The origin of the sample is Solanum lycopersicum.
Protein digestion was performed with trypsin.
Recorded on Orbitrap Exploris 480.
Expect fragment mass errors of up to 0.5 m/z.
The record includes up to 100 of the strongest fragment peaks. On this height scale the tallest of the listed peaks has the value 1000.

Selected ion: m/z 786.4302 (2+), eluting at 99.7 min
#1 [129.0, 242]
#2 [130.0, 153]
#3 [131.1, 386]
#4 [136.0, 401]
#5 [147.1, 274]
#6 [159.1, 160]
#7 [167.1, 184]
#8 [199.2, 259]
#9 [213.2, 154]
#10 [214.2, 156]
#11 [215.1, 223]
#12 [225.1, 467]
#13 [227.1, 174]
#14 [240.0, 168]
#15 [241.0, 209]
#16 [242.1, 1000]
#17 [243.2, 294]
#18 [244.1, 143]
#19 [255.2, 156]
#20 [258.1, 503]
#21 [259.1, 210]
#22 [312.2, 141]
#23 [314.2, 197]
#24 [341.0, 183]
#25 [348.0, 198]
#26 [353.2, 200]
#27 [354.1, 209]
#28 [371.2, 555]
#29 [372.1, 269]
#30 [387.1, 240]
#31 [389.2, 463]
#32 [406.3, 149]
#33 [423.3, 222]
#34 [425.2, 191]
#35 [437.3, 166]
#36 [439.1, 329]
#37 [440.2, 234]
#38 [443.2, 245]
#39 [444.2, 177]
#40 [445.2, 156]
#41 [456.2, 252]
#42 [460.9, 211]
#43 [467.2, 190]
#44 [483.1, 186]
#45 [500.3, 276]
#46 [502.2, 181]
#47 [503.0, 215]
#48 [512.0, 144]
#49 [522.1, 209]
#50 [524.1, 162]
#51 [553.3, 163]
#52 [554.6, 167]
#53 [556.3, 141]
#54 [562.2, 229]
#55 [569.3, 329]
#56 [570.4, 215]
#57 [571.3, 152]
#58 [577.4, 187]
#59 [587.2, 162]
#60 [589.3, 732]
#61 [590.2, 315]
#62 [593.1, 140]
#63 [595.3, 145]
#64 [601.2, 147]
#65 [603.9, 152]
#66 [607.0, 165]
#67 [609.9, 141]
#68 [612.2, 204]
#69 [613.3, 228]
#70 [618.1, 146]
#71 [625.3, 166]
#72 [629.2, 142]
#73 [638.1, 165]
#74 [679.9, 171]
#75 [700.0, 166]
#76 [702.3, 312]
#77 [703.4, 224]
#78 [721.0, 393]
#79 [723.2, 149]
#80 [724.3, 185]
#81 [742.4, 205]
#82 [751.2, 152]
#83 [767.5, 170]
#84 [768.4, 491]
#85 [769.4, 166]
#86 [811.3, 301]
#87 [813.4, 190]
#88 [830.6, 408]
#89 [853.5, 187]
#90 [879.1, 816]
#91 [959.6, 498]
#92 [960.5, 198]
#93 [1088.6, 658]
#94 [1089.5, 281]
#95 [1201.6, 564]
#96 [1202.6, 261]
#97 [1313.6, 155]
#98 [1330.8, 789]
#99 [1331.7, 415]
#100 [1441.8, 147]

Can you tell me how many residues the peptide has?
It contains 13 residues.

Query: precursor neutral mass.
1570.846 Da = 2 × (m/z − 1.00728).

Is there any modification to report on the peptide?
No, there is none to report.

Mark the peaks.
147.1: y1; 389.2: y3; 502.2: y4; 589.3: y5; 702.3: y6; 830.6: y7; 959.6: y8; 1088.6: y9; 1201.6: y10; 1330.8: y11; 242.1: b2; 371.2: b3; 613.3: b5; 742.4: b6; 1313.6: y11-NH3; 1441.8: y12-NH3; 225.1: b2-NH3; 353.2: b3-H2O; 354.1: b3-NH3; 467.2: b4-NH3; 595.3: b5-H2O; 724.3: b6-H2O; 214.2: a2; 456.2: a4; 590.2: y5 isotope; 960.5: y8 isotope; 1089.5: y9 isotope; 1202.6: y10 isotope; 1331.7: y11 isotope

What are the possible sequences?
IQELEEQISILEK
Confidence: very high

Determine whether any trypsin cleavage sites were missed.
The peptide contains none.